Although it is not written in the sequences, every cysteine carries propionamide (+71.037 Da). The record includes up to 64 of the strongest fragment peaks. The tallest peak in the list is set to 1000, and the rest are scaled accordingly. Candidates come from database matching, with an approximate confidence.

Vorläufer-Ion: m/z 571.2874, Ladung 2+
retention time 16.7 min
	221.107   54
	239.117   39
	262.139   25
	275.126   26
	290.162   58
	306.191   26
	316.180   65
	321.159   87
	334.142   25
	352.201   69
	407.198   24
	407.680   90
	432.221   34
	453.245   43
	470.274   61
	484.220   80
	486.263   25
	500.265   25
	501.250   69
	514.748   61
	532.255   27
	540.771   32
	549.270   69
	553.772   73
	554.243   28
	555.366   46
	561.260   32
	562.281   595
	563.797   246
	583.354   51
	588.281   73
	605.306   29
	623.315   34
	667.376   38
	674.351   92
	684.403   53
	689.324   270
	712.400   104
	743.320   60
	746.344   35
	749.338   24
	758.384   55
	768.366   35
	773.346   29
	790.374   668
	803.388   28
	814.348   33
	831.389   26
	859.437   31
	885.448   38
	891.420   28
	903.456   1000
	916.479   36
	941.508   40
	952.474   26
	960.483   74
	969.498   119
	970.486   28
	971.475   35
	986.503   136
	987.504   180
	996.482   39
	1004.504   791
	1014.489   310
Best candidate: HTITTSYYR (very strong, 99%)
Modified residues: none | Molecular formula: C51H76N14O16 | Mass error: +3.4 ppm | Share of listed intensity explained: 60% | Backbone bonds with an ion: 7 of 8 | Taxon: Homo sapiens | Observed mass: 1140.560 Da | Order not fixed by the main ion series: none
Fragment assignments: 903.46: y7, 1004.50: y8, 790.37: y6, 562.28: precursor-H2O++, 689.32: y5, 986.50: y8-H2O, 321.16: y2-NH3, 484.22: b8++, 588.28: y4, 352.20: b3, 501.25: y3, 221.11: b2-H2O, 453.25: b4, 239.12: b2, 885.45: y7-H2O, 623.32: b6-H2O, 773.35: y6-NH3

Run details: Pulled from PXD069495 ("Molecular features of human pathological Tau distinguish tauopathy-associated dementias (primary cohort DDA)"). The biological source of the sample is Homo sapiens. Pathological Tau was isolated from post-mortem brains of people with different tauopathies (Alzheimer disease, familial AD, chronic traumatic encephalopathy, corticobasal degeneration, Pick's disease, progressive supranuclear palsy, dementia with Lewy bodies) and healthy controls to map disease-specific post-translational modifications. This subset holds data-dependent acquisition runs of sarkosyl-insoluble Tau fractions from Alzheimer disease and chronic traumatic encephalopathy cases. Sample conditions: material: cerebral cortex; clinical group: Alzheimer disease; extract: sarkosyl-insoluble fraction. Proteins were cut into peptides with trypsin. The measurements were made on timsTOF Pro.